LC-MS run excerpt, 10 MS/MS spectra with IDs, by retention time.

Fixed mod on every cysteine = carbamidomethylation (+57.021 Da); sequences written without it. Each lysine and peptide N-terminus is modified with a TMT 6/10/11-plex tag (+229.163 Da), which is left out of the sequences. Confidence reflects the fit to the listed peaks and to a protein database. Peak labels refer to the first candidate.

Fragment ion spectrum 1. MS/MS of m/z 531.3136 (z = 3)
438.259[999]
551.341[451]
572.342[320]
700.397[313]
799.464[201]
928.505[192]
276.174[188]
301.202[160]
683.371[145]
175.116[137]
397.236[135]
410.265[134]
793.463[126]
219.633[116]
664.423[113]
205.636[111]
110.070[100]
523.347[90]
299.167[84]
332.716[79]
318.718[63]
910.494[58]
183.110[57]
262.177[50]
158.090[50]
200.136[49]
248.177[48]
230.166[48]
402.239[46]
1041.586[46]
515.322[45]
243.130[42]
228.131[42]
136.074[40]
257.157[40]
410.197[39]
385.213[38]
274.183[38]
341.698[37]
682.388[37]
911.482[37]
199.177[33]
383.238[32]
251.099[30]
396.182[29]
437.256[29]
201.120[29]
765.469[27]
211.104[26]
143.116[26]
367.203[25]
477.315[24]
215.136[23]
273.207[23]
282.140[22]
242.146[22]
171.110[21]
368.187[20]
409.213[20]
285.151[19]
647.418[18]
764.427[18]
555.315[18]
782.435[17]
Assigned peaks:
110.070 → imm. H
143.116 → int GL-CO
158.090 → y1-NH3
171.110 → int GL
175.116 → y1
200.136 → int VQ-CO
215.136 → int LE-CO
219.633 → b2 2+
228.131 → int VQ
230.166 → cleaved tag
242.146 → int LQ
243.130 → int LE
257.157 → y2-NH3
273.207 → a1
274.183 → y2
276.174 → b3 2+
285.151 → int VQG
299.167 → int QGL
301.202 → b1
332.716 → b4 2+
385.213 → y3-NH3
397.236 → b5 2+
402.239 → y3
410.265 → a2
438.259 → b2
515.322 → y4
523.347 → a3
551.341 → b3
555.315 → y5-NH3
572.342 → y5
664.423 → b4
683.371 → y6-NH3
700.397 → y6
765.469 → a5
782.435 → y7-NH3
793.463 → b5
799.464 → y7
910.494 → y8-H2O
911.482 → y8-NH3
928.505 → y8
1041.586 → y9
Interpretation: AHLLEVQGLQVR
Confidence: 99%
Close rivals: n/a
Formula: C68[13C]4H123N20[15N]O19 | Precursor mass error: -13.7 ppm | Cleavages seen: 11 of 11 | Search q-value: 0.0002 | Measured neutral mass: 1590.919 Da

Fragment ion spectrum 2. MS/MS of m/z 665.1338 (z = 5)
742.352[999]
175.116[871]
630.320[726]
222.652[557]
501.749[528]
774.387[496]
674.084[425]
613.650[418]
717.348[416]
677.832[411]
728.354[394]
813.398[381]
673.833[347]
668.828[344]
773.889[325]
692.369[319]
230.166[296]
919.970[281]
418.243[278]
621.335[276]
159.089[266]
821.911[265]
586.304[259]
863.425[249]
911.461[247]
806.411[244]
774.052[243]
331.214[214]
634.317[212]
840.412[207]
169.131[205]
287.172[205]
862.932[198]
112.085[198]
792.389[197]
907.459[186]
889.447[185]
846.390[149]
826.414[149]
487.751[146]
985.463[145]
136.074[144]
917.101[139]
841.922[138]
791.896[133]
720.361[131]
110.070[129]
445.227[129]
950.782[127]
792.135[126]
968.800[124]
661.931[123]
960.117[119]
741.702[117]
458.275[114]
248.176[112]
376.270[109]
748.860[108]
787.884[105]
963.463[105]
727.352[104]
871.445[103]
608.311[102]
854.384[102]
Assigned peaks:
112.085 → imm. R-NH3
159.089 → imm. W
175.116 → y1
222.652 → y3 2+
230.166 → cleaved tag
287.172 → y4 2+
331.214 → b1
418.243 → b2
501.749 → b7 2+
586.304 → y9 2+
613.650 → y14 3+
630.320 → b4
634.317 → b10 2+
668.828 → b11-H2O 2+
677.832 → b11 2+
717.348 → b5
720.361 → y11-NH3 2+
741.702 → y18 3+
742.352 → b12 2+
774.052 → y19 3+
774.387 → y19 3+ M+1
813.398 → y12-NH3 2+
821.911 → y12 2+
840.412 → b14 2+
846.390 → b6
862.932 → y13-NH3 2+
871.445 → y13 2+
911.461 → y14-NH3 2+
917.101 → b22 3+
919.970 → y14 2+
960.117 → b23 3+
968.800 → y24 3+
985.463 → b7-NH3
Interpretation: TSPDSERPPASEPVWERPWSVEEIRR
Confidence: 99%
Close rivals: n/a
Formula: C143[13C]4H226N41[15N]O46 | Precursor mass error: -12.5 ppm | Cleavages seen: 16 of 25 | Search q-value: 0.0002 | Measured neutral mass: 3320.633 Da

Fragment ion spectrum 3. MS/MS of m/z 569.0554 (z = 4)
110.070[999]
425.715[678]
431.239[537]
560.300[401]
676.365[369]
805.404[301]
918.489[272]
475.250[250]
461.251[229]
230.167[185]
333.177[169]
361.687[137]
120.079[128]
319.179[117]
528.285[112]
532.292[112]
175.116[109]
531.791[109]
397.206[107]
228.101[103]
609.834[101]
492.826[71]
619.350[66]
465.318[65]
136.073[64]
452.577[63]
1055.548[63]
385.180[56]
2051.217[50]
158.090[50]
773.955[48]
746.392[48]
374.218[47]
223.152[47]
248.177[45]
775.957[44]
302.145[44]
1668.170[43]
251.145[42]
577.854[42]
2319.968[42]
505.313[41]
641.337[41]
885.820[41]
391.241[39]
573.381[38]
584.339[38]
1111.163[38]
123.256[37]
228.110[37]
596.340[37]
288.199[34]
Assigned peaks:
110.070 → imm. H
120.079 → imm. F
158.090 → y1-NH3
175.116 → y1
223.152 → int HL-CO
230.167 → cleaved tag
251.145 → int HL
302.145 → int GPF
333.177 → b5 2+
361.687 → b6 2+
374.218 → b2
397.206 → b7 2+
425.715 → b8 2+
431.239 → b3
452.577 → b13 3+
475.250 → b9 2+
528.285 → b4
531.791 → b10 2+
532.292 → b10 2+ M+1
560.300 → b11 2+
609.834 → b12 2+
619.350 → y5
676.365 → y6
805.404 → y7
918.489 → y8
1055.548 → y9
Interpretation: SGGPHGAGVLGVHLEGPFISR
Confidence: 99%
Close rivals: n/a
Formula: C99[13C]4H162N29[15N]O28 | Precursor mass error: -15.6 ppm | Cleavages seen: 16 of 20 | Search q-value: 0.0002 | Measured neutral mass: 2272.192 Da

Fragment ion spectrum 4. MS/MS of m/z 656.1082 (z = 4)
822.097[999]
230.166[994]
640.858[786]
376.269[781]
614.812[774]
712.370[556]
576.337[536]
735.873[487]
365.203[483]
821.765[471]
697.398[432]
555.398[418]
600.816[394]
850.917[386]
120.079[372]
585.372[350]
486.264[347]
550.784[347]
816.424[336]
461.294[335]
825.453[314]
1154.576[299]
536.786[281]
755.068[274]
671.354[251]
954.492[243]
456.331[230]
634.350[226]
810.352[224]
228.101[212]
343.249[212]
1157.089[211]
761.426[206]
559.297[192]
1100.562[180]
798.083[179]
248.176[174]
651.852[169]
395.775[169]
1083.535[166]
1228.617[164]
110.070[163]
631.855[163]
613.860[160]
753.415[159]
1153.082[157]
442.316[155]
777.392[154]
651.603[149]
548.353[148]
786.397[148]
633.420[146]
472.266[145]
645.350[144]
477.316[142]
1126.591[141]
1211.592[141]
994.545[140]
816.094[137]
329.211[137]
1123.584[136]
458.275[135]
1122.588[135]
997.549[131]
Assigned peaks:
230.166 → cleaved tag
365.203 → b4 2+
376.269 → y1
395.775 → y3 2+
458.275 → b2
461.294 → y4 2+
486.264 → b6 2+
550.784 → b7 2+
576.337 → y6 2+
614.812 → b8 2+
631.855 → y7-H2O 2+
640.858 → y7 2+
651.603 → parent-H2O 4+
651.852 → parent-NH3 4+
671.354 → b9 2+
697.398 → y8 2+
712.370 → b4-NH3
735.873 → b10 2+
755.068 → y15 3+
761.426 → y9 2+
777.392 → b11-H2O 2+
786.397 → b11 2+
825.453 → b5-NH3
850.917 → b12 2+
954.492 → b6-NH3
1083.535 → b7-NH3
1100.562 → b7
1211.592 → b8-NH3
1228.617 → b8
Interpretation: EVRDLEEQIETEMGKK
Confidence: 99%
Close rivals: n/a
Formula: C104[13C]12H196N25[15N]3O37S | Precursor mass error: -11.9 ppm | Cleavages seen: 12 of 15 | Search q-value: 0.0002 | Measured neutral mass: 2620.404 Da

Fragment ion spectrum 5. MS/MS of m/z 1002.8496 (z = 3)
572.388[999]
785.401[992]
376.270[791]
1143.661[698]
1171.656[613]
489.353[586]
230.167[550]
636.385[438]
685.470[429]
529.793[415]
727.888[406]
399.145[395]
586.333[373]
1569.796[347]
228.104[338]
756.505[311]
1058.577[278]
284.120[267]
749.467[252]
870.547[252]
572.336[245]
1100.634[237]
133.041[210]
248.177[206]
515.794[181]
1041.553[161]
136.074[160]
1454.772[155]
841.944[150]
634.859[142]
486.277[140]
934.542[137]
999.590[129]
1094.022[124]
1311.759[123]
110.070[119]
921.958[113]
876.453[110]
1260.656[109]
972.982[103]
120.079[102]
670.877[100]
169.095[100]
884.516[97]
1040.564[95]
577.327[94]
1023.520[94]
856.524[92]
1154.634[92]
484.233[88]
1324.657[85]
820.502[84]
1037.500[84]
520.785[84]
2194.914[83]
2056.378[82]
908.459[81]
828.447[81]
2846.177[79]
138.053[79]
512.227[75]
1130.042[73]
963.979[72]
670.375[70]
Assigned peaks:
133.041 → imm. C(cam)
169.095 → int PA
230.167 → cleaved tag
284.120 → int PAD
376.270 → y1
399.145 → int PADD
486.277 → b6 2+
489.353 → y2
512.227 → int PADDL
520.785 → b7-H2O 2+
529.793 → b7 2+
572.388 → y3-CH4SO
577.327 → b8-H2O 2+
586.333 → b8 2+
634.859 → b9 2+
636.385 → y3
670.375 → b10 2+
670.877 → b10 2+ M+1
685.470 → y4-CH4SO
727.888 → b11 2+
749.467 → y4
756.505 → y5-CH4SO
785.401 → b12 2+
820.502 → y5
841.944 → b13 2+
856.524 → a5
870.547 → y6-CH4SO
884.516 → b5
921.958 → b14 2+
934.542 → y6
999.590 → y7-CH4SO
1040.564 → b7-H2O
1041.553 → b7-NH3
1058.577 → b7
1094.022 → b17 2+
1100.634 → y8-CH4SO
1143.661 → a8
1154.634 → b8-NH3
1171.656 → b8
1260.656 → y9-CH4SO
1324.657 → y9
1454.772 → b11
1569.796 → b12
Interpretation: LRWQASSLPADDLCTENAIM(ox)LK
Confidence: 99%
Close rivals: n/a
Formula: C125[13C]8H218N32[15N]2O40S2 | Precursor mass error: -15.0 ppm | Cleavages seen: 16 of 21 | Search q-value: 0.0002 | Measured neutral mass: 3005.527 Da

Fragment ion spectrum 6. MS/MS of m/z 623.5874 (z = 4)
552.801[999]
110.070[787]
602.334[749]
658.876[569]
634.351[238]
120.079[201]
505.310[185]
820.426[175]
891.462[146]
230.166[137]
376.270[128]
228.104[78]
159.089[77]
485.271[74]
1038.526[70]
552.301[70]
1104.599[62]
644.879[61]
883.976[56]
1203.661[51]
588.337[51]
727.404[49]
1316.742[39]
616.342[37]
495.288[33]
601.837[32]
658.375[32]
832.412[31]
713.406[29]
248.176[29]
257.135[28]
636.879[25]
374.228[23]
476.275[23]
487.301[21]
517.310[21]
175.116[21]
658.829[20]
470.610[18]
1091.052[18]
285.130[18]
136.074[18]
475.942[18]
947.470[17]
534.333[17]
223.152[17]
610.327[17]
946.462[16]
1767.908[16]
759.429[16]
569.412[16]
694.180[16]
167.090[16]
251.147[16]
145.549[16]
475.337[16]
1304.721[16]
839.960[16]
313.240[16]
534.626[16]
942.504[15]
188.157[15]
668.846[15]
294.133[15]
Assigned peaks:
110.070 → imm. H
120.079 → imm. F
159.089 → imm. W
223.152 → int IH-CO
230.166 → cleaved tag
251.147 → int IH
257.135 → int HF-CO
285.130 → int HF
374.228 → b2 2+
376.270 → y1
485.271 → b8 3+
487.301 → y2-H2O
495.288 → b4 2+
505.310 → y2
552.801 → b5 2+
602.334 → b6 2+
616.342 → y3-H2O
634.351 → y3
658.876 → b7 2+
727.404 → b8 2+
820.426 → y4
891.462 → y5
1038.526 → y6
1104.599 → b5
1203.661 → b6
1316.742 → b7
Interpretation: KCIEDVIHFAWEEK
Confidence: 99%
Close rivals: n/a
Formula: C106[13C]12H182N23[15N]3O30S | Precursor mass error: -13.8 ppm | Cleavages seen: 11 of 13 | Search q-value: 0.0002 | Measured neutral mass: 2490.320 Da

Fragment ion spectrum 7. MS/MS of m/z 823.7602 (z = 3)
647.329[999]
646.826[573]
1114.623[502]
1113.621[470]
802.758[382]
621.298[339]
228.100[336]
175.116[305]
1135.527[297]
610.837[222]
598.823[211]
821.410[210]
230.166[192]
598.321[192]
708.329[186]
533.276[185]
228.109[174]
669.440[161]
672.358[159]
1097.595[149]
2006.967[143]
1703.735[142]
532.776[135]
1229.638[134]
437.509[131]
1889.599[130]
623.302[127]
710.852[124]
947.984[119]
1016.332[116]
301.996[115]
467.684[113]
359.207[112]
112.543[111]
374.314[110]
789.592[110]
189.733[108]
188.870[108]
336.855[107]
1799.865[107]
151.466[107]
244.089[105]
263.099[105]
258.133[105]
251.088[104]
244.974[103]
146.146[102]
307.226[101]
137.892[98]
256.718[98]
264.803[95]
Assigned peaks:
175.116 → y1
230.166 → cleaved tag
359.207 → b1
532.776 → b7 2+
621.298 → b3
646.826 → b9 2+
708.329 → b4
710.852 → b10 2+
821.410 → b5
1113.621 → y9-CH4SO
1114.623 → y9-CH4SO M+1
Interpretation: EFDSISRLDQWLTTM(ox)LLR
Confidence: 90%
Close rivals: n/a
Formula: C107[13C]4H178N27[15N]O33S | Precursor mass error: -14.1 ppm | Cleavages seen: 8 of 17 | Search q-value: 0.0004 | Measured neutral mass: 2468.259 Da

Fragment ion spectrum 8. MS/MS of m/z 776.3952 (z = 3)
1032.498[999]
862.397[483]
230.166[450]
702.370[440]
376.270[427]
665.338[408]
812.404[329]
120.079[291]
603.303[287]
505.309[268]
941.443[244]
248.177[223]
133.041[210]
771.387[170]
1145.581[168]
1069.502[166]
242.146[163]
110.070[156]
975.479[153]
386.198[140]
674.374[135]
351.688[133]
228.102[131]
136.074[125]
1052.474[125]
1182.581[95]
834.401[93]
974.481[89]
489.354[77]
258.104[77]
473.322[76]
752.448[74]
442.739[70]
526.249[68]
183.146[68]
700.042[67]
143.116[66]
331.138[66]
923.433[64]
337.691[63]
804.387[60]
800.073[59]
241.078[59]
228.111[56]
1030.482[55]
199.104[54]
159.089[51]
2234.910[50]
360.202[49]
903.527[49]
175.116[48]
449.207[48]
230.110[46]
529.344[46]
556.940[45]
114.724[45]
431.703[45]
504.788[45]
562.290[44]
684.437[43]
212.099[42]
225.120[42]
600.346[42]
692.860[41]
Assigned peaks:
120.079 → imm. F
133.041 → imm. C(cam)
230.110 → int QE-CO
230.166 → cleaved tag
242.146 → int LQ
258.104 → int QE
331.138 → int CLG
376.270 → y1
505.309 → y2
526.249 → y6-H2O 2+
603.303 → b3
665.338 → y3
674.374 → a4
702.370 → b4
812.404 → y4
834.401 → a5
862.397 → b5
923.433 → y5-H2O
941.443 → y5
975.479 → b6
1032.498 → b7
1052.474 → y6-NH3
1069.502 → y6
1145.581 → b8
1182.581 → y7
Interpretation: VCNVCLGILQEFCEK
Confidence: 99%
Close rivals: n/a
Formula: C95[13C]8H169N23[15N]2O29S3 | Precursor mass error: -10.8 ppm | Cleavages seen: 12 of 14 | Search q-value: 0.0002 | Measured neutral mass: 2326.164 Da

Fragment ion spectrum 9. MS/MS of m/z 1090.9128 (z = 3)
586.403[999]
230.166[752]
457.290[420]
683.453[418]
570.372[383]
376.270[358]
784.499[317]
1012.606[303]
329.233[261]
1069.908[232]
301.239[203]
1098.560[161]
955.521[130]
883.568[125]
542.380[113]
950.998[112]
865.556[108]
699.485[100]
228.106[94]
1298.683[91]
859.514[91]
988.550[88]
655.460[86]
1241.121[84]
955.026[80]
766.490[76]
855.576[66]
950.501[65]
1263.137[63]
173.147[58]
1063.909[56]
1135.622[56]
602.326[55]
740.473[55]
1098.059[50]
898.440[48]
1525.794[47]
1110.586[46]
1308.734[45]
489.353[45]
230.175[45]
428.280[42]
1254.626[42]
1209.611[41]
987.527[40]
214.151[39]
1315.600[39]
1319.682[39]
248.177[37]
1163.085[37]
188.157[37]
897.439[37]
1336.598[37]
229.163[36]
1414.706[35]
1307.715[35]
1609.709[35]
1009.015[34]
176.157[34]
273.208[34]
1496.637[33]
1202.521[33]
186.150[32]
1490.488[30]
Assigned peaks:
230.166 → cleaved tag
301.239 → a1
329.233 → b1
376.270 → y1
457.290 → b2
489.353 → y2
542.380 → a3
570.372 → b3
586.403 → y3
602.326 → int DKE
655.460 → a4
683.453 → b4
699.485 → y4
766.490 → b5-H2O
784.499 → b5
855.576 → a6
859.514 → y5
865.556 → b6-H2O
883.568 → b6
950.501 → y11 2+
950.998 → y11 2+ M+1
988.550 → y6
1012.606 → b7
1135.622 → y7
1298.683 → y8
1307.715 → b10-CH4SO
Interpretation: VQLLTVEPM(ox)DKEDYFECIPLK
Confidence: 99%
Close rivals: n/a
Formula: C140[13C]12H243N28[15N]3O43S2 | Precursor mass error: -11.3 ppm | Cleavages seen: 16 of 20 | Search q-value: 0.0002 | Measured neutral mass: 3269.717 Da

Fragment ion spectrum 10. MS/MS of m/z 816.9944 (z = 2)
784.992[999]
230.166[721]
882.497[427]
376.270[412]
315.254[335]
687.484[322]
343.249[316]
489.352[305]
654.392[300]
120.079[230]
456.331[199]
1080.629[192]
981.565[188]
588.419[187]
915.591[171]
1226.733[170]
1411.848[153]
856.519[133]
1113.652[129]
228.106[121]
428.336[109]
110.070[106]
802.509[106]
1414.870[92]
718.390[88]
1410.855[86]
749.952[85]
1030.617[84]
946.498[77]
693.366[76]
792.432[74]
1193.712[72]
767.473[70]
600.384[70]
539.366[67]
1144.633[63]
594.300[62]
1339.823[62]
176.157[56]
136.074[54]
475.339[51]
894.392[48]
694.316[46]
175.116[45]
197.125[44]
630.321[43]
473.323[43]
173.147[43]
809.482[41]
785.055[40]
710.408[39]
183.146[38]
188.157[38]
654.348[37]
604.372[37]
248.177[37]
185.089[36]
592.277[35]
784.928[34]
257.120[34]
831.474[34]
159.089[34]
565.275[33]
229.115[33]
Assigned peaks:
230.166 → cleaved tag
315.254 → a1
343.249 → b1
376.270 → y1
428.336 → a2
456.331 → b2
489.352 → y2
539.366 → b3-CH4SO
588.419 → y3
654.392 → b4-CH4SO
687.484 → y4
718.390 → b4
767.473 → b5-CH4SO
784.992 → parent-CH4SO 2+
802.509 → y5
831.474 → b5
882.497 → b6-CH4SO
915.591 → y6
946.498 → b6
981.565 → b7-CH4SO
1030.617 → y7
1080.629 → b8-CH4SO
1113.652 → y8-CH4SO
1144.633 → b8
1193.712 → b9-CH4SO
1226.733 → y9-CH4SO
Interpretation: ILM(ox)DLDVVLK
Confidence: 99%
Close rivals: n/a
Formula: C69[13C]8H135N13[15N]2O20S | Precursor mass error: -11.9 ppm | Cleavages seen: 9 of 9 | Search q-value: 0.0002 | Measured neutral mass: 1631.974 Da

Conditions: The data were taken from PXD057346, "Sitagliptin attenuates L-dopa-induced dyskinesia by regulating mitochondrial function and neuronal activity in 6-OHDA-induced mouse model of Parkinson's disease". Species sampled: Mus musculus. Enzymatic digestion was performed using trypsin. Fragment spectra were generated by HCD and measured on Orbitrap Exploris 240.